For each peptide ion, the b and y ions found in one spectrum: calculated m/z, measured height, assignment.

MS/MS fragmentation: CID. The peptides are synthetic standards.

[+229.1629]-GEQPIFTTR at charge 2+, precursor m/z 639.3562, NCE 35
- 276.1666,4 <y2>
- 287.1917,11 <b1>
- 367.7134,4 <y6^2>
- 377.2143,16 <y3>
- 416.2343,74 <b2>
- 524.2827,17 <y4>
- 544.2928,100 <b3>
- 641.3456,2 <b4>
- 734.4196,72 <y6>
- 754.4297,89 <b5>
- 862.4781,45 <y7>
- 901.4981,58 <b6>
- 991.5208,12 <y8>
- 1002.5458,24 <b7>
- 1103.5934,23 <b8>

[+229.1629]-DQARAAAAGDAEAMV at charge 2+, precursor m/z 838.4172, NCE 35
- 345.1971,13 <b1>
- 449.2065,4 <y4>
- 457.2563,2 <b7^2>
- 473.2557,3 <b2>
- 492.7748,4 <b8^2>
- 521.2856,3 <b9^2>
- 544.2928,3 <b3>
- 578.7991,97 <b10^2>
- 602.2930,2 <y13^2>
- 614.3176,12 <b11^2>
- 635.2705,3 <y6>
- 666.3223,7 <y14^2>
- 678.8389,68 <b12^2>
- 692.2920,7 <y7>
- 700.3940,11 <b4>
- 714.3575,100 <b13^2>
- 763.3291,7 <y8>
- 771.4311,7 <b5>
- 779.8777,88 <b14^2>
- 842.4682,1 <b6>
- 913.5053,5 <b7>
- 984.5424,4 <b8>
- 1132.5415,1 <y12>
- 1156.5908,6 <b10>
- 1203.5786,2 <y13>
- 1227.6279,2 <b11>
- 1331.6372,6 <y14>
- 1356.6705,3 <b12>
- 1427.7076,5 <b13>

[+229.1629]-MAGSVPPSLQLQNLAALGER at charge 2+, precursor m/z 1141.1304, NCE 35
- 361.1830,5 <y3>
- 432.2478,6 <b2>
- 474.2671,1 <y4>
- 489.2693,9 <b3>
- 545.3042,2 <y5>
- 576.3013,34 <b4>
- 616.3413,3 <y6>
- 675.3697,38 <b5>
- 729.4254,2 <y7>
- 772.4225,1 <b6>
- 803.9492,22 <y15^2>
- 843.4683,3 <y8>
- 956.5073,1 <b8>
- 971.5269,4 <y9>
- 1069.5913,2 <b9>
- 1084.6110,5 <y10>
- 1197.6499,2 <b10>
- 1212.6696,5 <y11>
- 1310.7340,2 <b11>
- 1325.7535,3 <y12>
- 1412.7856,5 <y13>
- 1438.7926,2 <b12>
- 1509.8384,8 <y14>
- 1552.8354,1 <b13>
- 1606.8911,100 <y15>
- 1665.9196,1 <b14>
- 1705.9596,4 <y16>
- 1736.9567,2 <b15>
- 1792.9916,2 <y17>
- 1807.9938,1 <b16>
- 1850.0131,4 <y18>
- 1921.0502,5 <y19>

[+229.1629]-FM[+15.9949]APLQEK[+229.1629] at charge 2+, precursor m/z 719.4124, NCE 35
- 376.2757,25 <y1>
- 377.2386,25 <b1>
- 524.2740,25 <b2>
- 595.3112,50 <b3>
- 843.5137,100 <y5>
- 914.5508,50 <y6>
- 1061.5863,25 <y7>
- 1062.5492,50 <b7>

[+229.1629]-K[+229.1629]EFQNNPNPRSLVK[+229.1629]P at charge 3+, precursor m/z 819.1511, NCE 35
- 358.7390,4 <b2^2>
- 464.8107,2 <y6^2>
- 473.3285,21 <y2>
- 496.3025,6 <b4^2>
- 513.3371,19 <y7^2>
- 553.3240,15 <b5^2>
- 570.3585,2 <y8^2>
- 572.3969,9 <y3>
- 587.4281,15 <b1>
- 610.3454,47 <b6^2>
- 618.8849,23 <y9^2>
- 658.8718,13 <b7^2>
- 675.9064,11 <y10^2>
- 685.4810,8 <y4>
- 715.8932,21 <b8^2>
- 716.4707,32 <b2>
- 732.9279,11 <y11^2>
- 764.4196,6 <b9^2>
- 772.5130,15 <y5>
- 796.9572,100 <y12^2>
- 842.4702,6 <b10^2>
- 863.5391,4 <b3>
- 870.4913,40 <y13^2>
- 885.9862,4 <b11^2>
- 928.6141,9 <y6>
- 935.0126,19 <y14^2>
- 942.5283,11 <b12^2>
- 991.5977,23 <b4>
- 1025.6669,6 <y7>
- 1105.6406,13 <b5>
- 1139.7098,2 <y8>
- 1219.6836,28 <b6>
- 1236.7626,6 <y9>
- 1430.7792,15 <b8>
- 1464.8484,4 <y11>